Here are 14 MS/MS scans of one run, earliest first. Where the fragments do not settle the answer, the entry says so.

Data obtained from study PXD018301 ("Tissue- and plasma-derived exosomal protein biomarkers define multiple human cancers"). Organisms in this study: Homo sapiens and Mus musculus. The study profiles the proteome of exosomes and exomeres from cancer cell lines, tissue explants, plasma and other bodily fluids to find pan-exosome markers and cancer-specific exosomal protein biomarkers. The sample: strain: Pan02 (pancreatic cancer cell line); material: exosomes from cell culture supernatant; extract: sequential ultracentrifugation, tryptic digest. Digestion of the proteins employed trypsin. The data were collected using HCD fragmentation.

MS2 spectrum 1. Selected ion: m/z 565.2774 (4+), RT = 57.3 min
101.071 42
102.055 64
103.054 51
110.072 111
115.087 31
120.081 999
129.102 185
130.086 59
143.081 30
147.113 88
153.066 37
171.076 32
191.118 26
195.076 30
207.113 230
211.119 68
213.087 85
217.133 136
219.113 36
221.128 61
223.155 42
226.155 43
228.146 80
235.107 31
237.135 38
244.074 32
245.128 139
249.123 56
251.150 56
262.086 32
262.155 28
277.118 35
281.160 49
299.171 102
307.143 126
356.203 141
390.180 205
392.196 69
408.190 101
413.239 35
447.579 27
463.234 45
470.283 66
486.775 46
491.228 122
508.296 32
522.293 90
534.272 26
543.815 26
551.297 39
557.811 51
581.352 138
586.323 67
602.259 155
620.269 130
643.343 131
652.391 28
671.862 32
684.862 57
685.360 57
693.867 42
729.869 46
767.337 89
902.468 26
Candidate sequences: no peptide assigned

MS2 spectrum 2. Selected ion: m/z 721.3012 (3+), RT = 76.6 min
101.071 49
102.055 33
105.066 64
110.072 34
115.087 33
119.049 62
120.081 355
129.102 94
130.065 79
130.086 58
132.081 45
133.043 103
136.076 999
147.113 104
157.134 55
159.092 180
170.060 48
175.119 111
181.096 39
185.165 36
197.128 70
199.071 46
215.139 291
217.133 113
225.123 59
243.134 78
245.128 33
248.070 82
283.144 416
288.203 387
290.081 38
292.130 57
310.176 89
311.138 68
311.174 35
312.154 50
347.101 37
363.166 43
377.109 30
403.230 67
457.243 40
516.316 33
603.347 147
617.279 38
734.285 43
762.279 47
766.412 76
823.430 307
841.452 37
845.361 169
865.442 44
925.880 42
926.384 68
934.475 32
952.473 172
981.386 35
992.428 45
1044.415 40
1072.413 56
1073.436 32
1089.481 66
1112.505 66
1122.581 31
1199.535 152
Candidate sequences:
  YFDEGRGSC(cam)PFGGNC(cam)FYK isolated at M+1 90%
Peak annotations:
m/z 102.055: imm E
m/z 120.081: imm F
m/z 129.102: y1-H2O
m/z 130.086: y1-NH3
m/z 133.043: imm C(cam)
m/z 136.076: imm Y
m/z 147.113: y1
m/z 283.144: a2
m/z 310.176: y2
m/z 311.138: b2
m/z 457.243: y3
m/z 617.279: y4
m/z 845.361: y7
m/z 925.880: y16++
m/z 926.384: y16++ isotope
m/z 992.428: y8
m/z 1044.415: a9
m/z 1072.413: b9
m/z 1089.481: y9

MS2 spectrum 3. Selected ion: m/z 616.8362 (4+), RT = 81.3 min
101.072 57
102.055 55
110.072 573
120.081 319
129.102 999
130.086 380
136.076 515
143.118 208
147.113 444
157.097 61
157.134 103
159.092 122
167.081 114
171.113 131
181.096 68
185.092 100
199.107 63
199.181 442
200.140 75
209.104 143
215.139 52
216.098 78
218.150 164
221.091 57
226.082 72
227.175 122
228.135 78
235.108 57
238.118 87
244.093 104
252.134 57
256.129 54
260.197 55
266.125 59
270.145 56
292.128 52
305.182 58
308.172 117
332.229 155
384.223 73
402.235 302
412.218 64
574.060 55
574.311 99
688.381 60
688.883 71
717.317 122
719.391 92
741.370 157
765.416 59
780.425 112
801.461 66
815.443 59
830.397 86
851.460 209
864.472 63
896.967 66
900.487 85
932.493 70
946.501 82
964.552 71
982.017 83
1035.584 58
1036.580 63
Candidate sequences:
  VAHQAGDRWLIRGPLEYVPSAK isolated at M+1 90%
Peak annotations:
m/z 101.072: imm Q
m/z 102.055: imm E
m/z 110.072: imm H
m/z 129.102: y1-H2O
m/z 130.086: y1-NH3
m/z 136.076: imm Y
m/z 143.118: a2
m/z 147.113: y1
m/z 159.092: imm W
m/z 171.113: b2
m/z 200.140: y2-H2O
m/z 218.150: y2
m/z 238.118: int PSA-H2O
m/z 244.093: int AGD
m/z 256.129: int PSA
m/z 305.182: y3
m/z 308.172: b3
m/z 384.223: y4-H2O
m/z 402.235: y4
m/z 574.060: y20++++
m/z 574.311: y20++++ isotope
m/z 719.391: y19+++
m/z 900.487: b16++
m/z 982.017: b17++

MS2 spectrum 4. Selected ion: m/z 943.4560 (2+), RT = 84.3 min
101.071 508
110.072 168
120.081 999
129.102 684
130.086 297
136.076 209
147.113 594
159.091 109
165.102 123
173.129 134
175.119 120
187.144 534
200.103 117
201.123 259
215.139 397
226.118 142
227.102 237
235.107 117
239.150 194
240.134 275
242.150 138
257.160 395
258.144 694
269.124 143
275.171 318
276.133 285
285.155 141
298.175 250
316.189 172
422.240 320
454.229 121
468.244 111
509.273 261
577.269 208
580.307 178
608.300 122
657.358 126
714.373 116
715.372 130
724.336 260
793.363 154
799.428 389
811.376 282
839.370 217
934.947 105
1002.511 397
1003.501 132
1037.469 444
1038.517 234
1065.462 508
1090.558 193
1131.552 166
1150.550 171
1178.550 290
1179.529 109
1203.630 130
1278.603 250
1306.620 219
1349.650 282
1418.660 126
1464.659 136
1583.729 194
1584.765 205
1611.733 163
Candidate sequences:
  RFGSEFSPELQAS(fo)FQK 80%
  other 20%
Peak annotations:
m/z 101.071: imm Q
m/z 120.081: imm F
m/z 129.102: y1-H2O
m/z 130.086: y1-NH3
m/z 147.113: y1
m/z 257.160: y2-H2O
m/z 258.144: y2-NH3
m/z 275.171: y2
m/z 422.240: y3
m/z 468.244: int PELQ
m/z 577.269: b5
m/z 608.300: y5
m/z 724.336: b6
m/z 793.363: b7-H2O
m/z 811.376: b7
m/z 934.947: precursor-NH3++
m/z 1037.469: b9
m/z 1150.550: b10
m/z 1278.603: b11
m/z 1349.650: b12
m/z 1464.659: b13
m/z 1611.733: b14

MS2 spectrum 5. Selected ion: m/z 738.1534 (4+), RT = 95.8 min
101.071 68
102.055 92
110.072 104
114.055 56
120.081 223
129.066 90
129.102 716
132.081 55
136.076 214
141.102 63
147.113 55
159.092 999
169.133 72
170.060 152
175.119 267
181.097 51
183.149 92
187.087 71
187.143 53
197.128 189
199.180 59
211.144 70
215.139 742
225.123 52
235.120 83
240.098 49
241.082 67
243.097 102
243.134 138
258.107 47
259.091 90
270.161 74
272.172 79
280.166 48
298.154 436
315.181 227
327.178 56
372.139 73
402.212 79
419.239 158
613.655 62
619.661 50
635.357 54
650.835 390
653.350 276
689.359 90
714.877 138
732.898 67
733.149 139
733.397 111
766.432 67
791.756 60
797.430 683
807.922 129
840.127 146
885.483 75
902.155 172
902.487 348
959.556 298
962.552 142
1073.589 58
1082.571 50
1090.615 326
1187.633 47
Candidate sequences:
  EIWKPLAEAYRDRLDQPVIPHPFR isolated at M+3 90%
Peak annotations:
m/z 101.071: imm Q
m/z 102.055: a1
m/z 110.072: imm H
m/z 120.081: imm F
m/z 136.076: imm Y
m/z 159.092: imm W
m/z 169.133: int PV-CO
m/z 175.119: y1
m/z 183.149: int PL-CO
m/z 197.128: int PV
m/z 211.144: int PL
m/z 215.139: a2
m/z 225.123: b2-H2O
m/z 235.120: int PH
m/z 243.134: b2
m/z 315.181: int WK
m/z 327.178: y5++
m/z 402.212: y3-NH3
m/z 419.239: y3
m/z 619.661: b15+++
m/z 653.350: y5
m/z 732.898: precursor-H2O++++
m/z 733.149: precursor-NH3++++
m/z 733.397: precursor-NH3++++ isotope
m/z 766.432: y6
m/z 797.430: y20+++
m/z 840.127: y21+++
m/z 902.155: y22+++
m/z 902.487: y22+++ isotope
m/z 962.552: y8
m/z 1073.589: y9-NH3
m/z 1082.571: b18-NH3++
m/z 1090.615: y9
m/z 1187.633: y10-H2O

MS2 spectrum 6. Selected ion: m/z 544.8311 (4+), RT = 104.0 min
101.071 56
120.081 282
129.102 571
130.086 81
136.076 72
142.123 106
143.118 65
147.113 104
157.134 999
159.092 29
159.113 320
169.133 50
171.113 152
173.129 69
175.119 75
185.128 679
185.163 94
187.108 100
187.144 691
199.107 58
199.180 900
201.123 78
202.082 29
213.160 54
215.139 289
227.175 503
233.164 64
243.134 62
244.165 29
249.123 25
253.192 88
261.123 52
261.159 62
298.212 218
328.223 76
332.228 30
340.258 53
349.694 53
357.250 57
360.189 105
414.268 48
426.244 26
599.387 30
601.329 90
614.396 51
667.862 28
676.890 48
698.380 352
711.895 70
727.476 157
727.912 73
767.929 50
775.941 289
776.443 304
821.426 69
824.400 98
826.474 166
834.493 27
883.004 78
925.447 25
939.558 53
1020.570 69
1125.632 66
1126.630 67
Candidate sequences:
  ALLLLTPTARPWDITRPLK isolated at M+1 99%
Peak annotations:
m/z 129.102: y1-H2O
m/z 130.086: y1-NH3
m/z 147.113: y1
m/z 157.134: a2
m/z 159.092: imm W
m/z 185.128: b2
m/z 298.212: b3
m/z 328.223: int LLT
m/z 340.258: int LLL
m/z 357.250: y3
m/z 426.244: int PTAR
m/z 614.396: y5
m/z 676.890: y11++
m/z 727.476: y6
m/z 775.941: y13++
m/z 776.443: y13++ isotope
m/z 826.474: y14++
m/z 883.004: y15++
m/z 939.558: y16++
m/z 1125.632: y9
m/z 1126.630: y9 isotope

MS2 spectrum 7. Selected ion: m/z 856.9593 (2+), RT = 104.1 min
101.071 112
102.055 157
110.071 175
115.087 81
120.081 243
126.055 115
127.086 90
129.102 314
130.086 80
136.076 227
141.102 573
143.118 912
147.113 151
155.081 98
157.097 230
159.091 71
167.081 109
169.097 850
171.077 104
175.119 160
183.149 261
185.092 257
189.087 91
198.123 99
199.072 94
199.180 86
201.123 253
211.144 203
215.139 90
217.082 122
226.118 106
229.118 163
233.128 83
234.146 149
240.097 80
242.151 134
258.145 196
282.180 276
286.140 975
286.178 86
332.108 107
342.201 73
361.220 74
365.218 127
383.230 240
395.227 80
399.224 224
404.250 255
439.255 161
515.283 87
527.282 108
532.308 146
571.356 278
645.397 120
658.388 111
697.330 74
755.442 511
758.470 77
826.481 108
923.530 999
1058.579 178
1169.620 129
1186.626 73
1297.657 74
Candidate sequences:
  (cam)-LDLQQGQDLLQGLSK 65%
  LD(cam)LQQGQDLLQGLSK 10%
  other 25%
Peak annotations, taking the likeliest candidate:
m/z 101.071: imm Q
m/z 129.102: y1-H2O
m/z 130.086: y1-NH3
m/z 143.118: a1
m/z 147.113: y1
m/z 234.146: y2
m/z 258.145: a2
m/z 286.140: b2
m/z 342.201: int DLL
m/z 399.224: b3
m/z 404.250: y4
m/z 515.283: y5-NH3
m/z 527.282: b4
m/z 532.308: y5
m/z 645.397: y6
m/z 758.470: y7
m/z 1058.579: y10
m/z 1169.620: y11-NH3
m/z 1186.626: y11
m/z 1297.657: y12-NH3

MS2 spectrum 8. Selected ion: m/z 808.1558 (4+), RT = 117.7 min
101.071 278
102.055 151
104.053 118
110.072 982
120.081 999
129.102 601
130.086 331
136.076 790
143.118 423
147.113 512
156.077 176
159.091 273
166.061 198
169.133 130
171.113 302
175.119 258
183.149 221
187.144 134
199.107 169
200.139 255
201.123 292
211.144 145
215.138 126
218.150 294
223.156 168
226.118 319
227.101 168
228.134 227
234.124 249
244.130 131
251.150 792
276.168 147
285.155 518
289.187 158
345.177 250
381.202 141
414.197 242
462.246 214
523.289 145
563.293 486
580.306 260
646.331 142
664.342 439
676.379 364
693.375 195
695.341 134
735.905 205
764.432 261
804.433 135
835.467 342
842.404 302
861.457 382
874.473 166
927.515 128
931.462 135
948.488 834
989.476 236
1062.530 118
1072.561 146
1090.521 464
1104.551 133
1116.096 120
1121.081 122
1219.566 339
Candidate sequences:
  LHPTSQPLFAFEWRDPGMGISGQLTWTR isolated at M+1 90%
Peak annotations:
m/z 101.071: imm Q
m/z 102.055: imm E
m/z 104.053: imm M
m/z 110.072: imm H
m/z 120.081: imm F
m/z 159.091: imm W
m/z 175.119: y1
m/z 223.156: a2
m/z 251.150: b2
m/z 276.168: y2
m/z 381.202: b7++
m/z 414.197: int PTSQ
m/z 462.246: y3
m/z 563.293: y4
m/z 646.331: b6-H2O
m/z 664.342: b6
m/z 676.379: y5
m/z 804.433: y6
m/z 861.457: y7
m/z 874.473: b8
m/z 931.462: y8-NH3
m/z 948.488: y8

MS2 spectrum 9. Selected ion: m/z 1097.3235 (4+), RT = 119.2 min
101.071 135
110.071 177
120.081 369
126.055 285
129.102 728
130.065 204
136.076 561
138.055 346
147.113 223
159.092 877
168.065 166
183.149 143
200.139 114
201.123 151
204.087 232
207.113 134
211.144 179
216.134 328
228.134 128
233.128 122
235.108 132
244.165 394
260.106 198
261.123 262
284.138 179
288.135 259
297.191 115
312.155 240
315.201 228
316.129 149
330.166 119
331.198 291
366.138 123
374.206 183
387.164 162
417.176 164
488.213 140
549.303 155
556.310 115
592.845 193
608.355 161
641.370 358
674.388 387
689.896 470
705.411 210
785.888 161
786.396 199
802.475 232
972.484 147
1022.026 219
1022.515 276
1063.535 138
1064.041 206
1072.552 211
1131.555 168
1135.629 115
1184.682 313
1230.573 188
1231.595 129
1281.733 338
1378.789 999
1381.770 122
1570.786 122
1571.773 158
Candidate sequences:
  SKVFSPGPHGHPDQVPYIVTWEAIAYEPPPWVKPFVSPK isolated at M+2 90%
Peak annotations:
m/z 101.071: imm Q
m/z 110.071: imm H
m/z 120.081: imm F
m/z 129.102: y1-H2O
m/z 136.076: imm Y
m/z 147.113: y1
m/z 159.092: imm W
m/z 200.139: int QV-CO
m/z 201.123: int VT
m/z 207.113: int FS-CO
m/z 216.134: b2
m/z 228.134: int QV
m/z 233.128: int PY-CO
m/z 235.108: int FS
m/z 244.165: y2
m/z 261.123: int PY
m/z 284.138: int PW
m/z 288.135: int TW
m/z 297.191: b3-H2O
m/z 315.201: b3
m/z 316.129: int WE
m/z 331.198: y3
m/z 374.206: int PYI
m/z 387.164: int WEA
m/z 417.176: int TWE
m/z 488.213: int TWEA
m/z 549.303: b5
m/z 592.845: y10++
m/z 608.355: int PPWVK
m/z 641.370: y11++
m/z 674.388: y6
m/z 689.896: y12++
m/z 705.411: int PPPWVK
m/z 785.888: b15++
m/z 786.396: b15++ isotope
m/z 802.475: y7
m/z 972.484: b18++
m/z 1022.026: b19++
m/z 1063.535: b20-H2O++
m/z 1064.041: b20-NH3++
m/z 1072.552: b20++
m/z 1184.682: y10
m/z 1281.733: y11
m/z 1378.789: y12
m/z 1570.786: b15

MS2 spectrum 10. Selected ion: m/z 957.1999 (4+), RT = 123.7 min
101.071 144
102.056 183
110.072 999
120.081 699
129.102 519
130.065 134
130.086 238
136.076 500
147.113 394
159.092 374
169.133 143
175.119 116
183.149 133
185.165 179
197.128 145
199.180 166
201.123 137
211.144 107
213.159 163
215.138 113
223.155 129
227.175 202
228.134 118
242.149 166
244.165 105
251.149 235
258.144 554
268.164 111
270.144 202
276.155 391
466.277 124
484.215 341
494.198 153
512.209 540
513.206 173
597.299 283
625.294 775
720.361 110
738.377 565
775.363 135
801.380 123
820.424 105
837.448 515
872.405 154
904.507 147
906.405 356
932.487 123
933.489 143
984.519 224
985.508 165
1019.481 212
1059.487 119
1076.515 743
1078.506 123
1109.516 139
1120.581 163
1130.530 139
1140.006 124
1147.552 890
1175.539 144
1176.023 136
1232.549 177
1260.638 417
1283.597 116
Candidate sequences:
  ADSTHLLVFSTESAFHYEADGAN(deam)VLAGIMNRNDEK isolated at M+2 75%
  ADSTHLLVFSTESAFHYEADGANVLAGIMNRNDEK isolated at M+3 15%
Peak annotations, taking the likeliest candidate:
m/z 102.056: imm E
m/z 110.072: imm H
m/z 120.081: imm F
m/z 129.102: y1-H2O
m/z 130.086: y1-NH3
m/z 136.076: imm Y
m/z 147.113: y1
m/z 185.165: int LV-CO
m/z 199.180: int LL-CO
m/z 213.159: int LV
m/z 223.155: int HL-CO
m/z 227.175: int LL
m/z 242.149: int LAG
m/z 251.149: int HL
m/z 258.144: y2-H2O
m/z 276.155: y2
m/z 484.215: a5
m/z 494.198: b5-H2O
m/z 512.209: b5
m/z 597.299: a6
m/z 625.294: b6
m/z 720.361: b7-H2O
m/z 738.377: b7
m/z 775.363: y6
m/z 837.448: b8
m/z 906.405: y7
m/z 984.519: b9
m/z 1019.481: y8
m/z 1059.487: y9-NH3
m/z 1076.515: y9
m/z 1109.516: y20++
m/z 1130.530: y10-NH3
m/z 1140.006: b21++
m/z 1147.552: y10
m/z 1175.539: b22++
m/z 1260.638: y11

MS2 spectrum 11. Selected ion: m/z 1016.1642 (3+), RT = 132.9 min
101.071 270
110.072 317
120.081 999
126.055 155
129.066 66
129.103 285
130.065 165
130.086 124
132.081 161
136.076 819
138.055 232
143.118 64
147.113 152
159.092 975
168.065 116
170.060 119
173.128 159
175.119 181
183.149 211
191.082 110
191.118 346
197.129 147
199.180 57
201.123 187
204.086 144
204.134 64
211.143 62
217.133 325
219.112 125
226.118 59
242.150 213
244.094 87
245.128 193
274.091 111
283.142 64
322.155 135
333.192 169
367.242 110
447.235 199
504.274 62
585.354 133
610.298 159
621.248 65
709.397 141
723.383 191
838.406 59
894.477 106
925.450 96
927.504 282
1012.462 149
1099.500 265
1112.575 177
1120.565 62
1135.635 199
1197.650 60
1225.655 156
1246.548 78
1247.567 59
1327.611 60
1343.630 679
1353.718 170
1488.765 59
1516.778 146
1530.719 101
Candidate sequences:
  AFPLRLGGN(deam)GQLQYWPFSSSDLYNWK isolated at M+1 90%
Peak annotations:
m/z 101.071: imm Q
m/z 120.081: imm F
m/z 129.103: y1-H2O
m/z 130.086: y1-NH3
m/z 136.076: imm Y
m/z 147.113: y1
m/z 159.092: imm W
m/z 183.149: int PL-CO
m/z 191.118: a2
m/z 211.143: int PL
m/z 217.133: int FP-CO
m/z 219.112: b2
m/z 242.150: int QL
m/z 245.128: int FP
m/z 333.192: y2
m/z 367.242: int PLR
m/z 447.235: y3
m/z 585.354: b5
m/z 610.298: y4
m/z 621.248: int PFSSSD
m/z 723.383: y5
m/z 838.406: y6
m/z 925.450: y7
m/z 927.504: b9
m/z 1012.462: y8
m/z 1099.500: y9
m/z 1112.575: b11
m/z 1225.655: b12
m/z 1343.630: y11
m/z 1353.718: b13
m/z 1516.778: b14

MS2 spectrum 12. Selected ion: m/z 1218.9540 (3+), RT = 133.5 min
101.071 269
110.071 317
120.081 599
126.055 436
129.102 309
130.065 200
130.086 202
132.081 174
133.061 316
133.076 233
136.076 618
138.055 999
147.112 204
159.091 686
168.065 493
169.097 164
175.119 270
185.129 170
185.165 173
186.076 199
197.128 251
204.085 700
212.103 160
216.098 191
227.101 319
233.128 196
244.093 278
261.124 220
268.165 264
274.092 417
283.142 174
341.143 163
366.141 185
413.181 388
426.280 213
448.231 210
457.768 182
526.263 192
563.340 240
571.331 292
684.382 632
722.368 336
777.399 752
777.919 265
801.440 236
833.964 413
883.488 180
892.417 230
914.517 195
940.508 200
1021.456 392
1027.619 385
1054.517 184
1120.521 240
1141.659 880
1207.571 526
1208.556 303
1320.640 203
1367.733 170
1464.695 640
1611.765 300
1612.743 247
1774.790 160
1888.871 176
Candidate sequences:
  RAVVHTHLLNPEWLVNYFGSLSVEDSLEC(cam)LR isolated at M+1 99%
Peak annotations:
m/z 110.071: imm H
m/z 120.081: imm F
m/z 136.076: imm Y
m/z 159.091: imm W
m/z 175.119: y1
m/z 212.103: int NP
m/z 227.101: int PE
m/z 341.143: int NPE
m/z 413.181: int PEW
m/z 426.280: b4
m/z 448.231: y3
m/z 457.768: b8++
m/z 526.263: int PEWL
m/z 563.340: b5
m/z 571.331: b10++
m/z 684.382: b12++
m/z 777.399: y6
m/z 801.440: b7
m/z 833.964: b14++
m/z 883.488: b15++
m/z 892.417: y7
m/z 914.517: b8
m/z 940.508: b16++
m/z 1021.456: y8
m/z 1027.619: b9
m/z 1120.521: y9
m/z 1141.659: b10
m/z 1207.571: y10
m/z 1208.556: y20++
m/z 1320.640: y11
m/z 1367.733: b12
m/z 1464.695: y13
m/z 1611.765: y14
m/z 1888.871: y16

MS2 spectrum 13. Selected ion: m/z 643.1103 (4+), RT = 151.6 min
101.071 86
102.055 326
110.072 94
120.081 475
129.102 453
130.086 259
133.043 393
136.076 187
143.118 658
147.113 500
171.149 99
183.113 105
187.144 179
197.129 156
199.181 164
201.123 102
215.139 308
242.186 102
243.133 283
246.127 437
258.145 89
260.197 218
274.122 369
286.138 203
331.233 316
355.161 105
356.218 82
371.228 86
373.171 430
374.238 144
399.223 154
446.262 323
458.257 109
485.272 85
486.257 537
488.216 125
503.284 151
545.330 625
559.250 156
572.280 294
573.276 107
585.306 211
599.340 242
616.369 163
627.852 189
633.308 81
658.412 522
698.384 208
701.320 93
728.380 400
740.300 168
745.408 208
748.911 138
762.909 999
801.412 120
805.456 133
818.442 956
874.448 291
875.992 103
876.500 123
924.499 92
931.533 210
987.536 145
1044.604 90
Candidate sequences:
  RNSVDELRAQIIELLC(cam)IVDALK isolated at M+1 99%
Peak annotations:
m/z 101.071: imm Q
m/z 102.055: imm E
m/z 129.102: y1-H2O
m/z 130.086: y1-NH3
m/z 133.043: imm C(cam)
m/z 147.113: y1
m/z 242.186: y2-H2O
m/z 260.197: y2
m/z 286.138: int VDA
m/z 331.233: y3
m/z 356.218: int IIE
m/z 399.223: int IVDA
m/z 446.262: y4
m/z 488.216: int C(cam)IVD
m/z 545.330: y5
m/z 572.280: b5
m/z 585.306: b10++
m/z 658.412: y6
m/z 698.384: b12++
m/z 701.320: b6
m/z 762.909: b13++
m/z 801.412: y7-NH3
m/z 818.442: y7
m/z 875.992: b15++
m/z 876.500: b15++ isotope
m/z 931.533: y8
m/z 1044.604: y9

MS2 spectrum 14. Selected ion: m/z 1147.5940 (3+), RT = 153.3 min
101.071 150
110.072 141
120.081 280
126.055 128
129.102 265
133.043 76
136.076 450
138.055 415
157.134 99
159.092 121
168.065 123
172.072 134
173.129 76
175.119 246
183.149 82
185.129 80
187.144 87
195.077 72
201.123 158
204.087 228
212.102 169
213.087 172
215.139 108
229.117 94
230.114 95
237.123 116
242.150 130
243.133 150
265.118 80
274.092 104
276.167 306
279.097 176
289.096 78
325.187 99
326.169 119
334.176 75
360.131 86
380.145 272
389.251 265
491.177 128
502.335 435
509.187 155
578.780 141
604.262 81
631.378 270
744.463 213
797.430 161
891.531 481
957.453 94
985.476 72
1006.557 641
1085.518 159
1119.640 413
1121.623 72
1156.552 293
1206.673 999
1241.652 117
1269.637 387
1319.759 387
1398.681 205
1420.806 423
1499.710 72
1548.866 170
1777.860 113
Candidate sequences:
  GNLGADRIC(cam)QAIETYDLQTLSLDFLELLTR isolated at M+2 99%
Peak annotations:
m/z 101.071: imm Q
m/z 120.081: imm F
m/z 133.043: imm C(cam)
m/z 136.076: imm Y
m/z 157.134: int AI-CO
m/z 172.072: b2
m/z 173.129: int LS-CO
m/z 175.119: y1
m/z 185.129: int AI
m/z 187.144: int TL-CO
m/z 201.123: int LS
m/z 212.102: int QT-H2O
m/z 215.139: int TL
m/z 229.117: int DL
m/z 230.114: int QT
m/z 237.123: int TY-CO
m/z 242.150: int LQ
m/z 243.133: int IE
m/z 265.118: int TY
m/z 276.167: y2
m/z 279.097: int YD
m/z 289.096: int C(cam)Q
m/z 360.131: int C(cam)QA
m/z 380.145: int TYD
m/z 389.251: y3
m/z 502.335: y4
m/z 509.187: int ETYD
m/z 578.780: b11++
m/z 631.378: y5
m/z 744.463: y6
m/z 797.430: b8
m/z 891.531: y7
m/z 957.453: b9
m/z 1006.557: y8
m/z 1085.518: b10
m/z 1119.640: y9
m/z 1156.552: b11
m/z 1206.673: y10
m/z 1241.652: y21++
m/z 1269.637: b12
m/z 1319.759: y11
m/z 1398.681: b13
m/z 1420.806: y12
m/z 1548.866: y13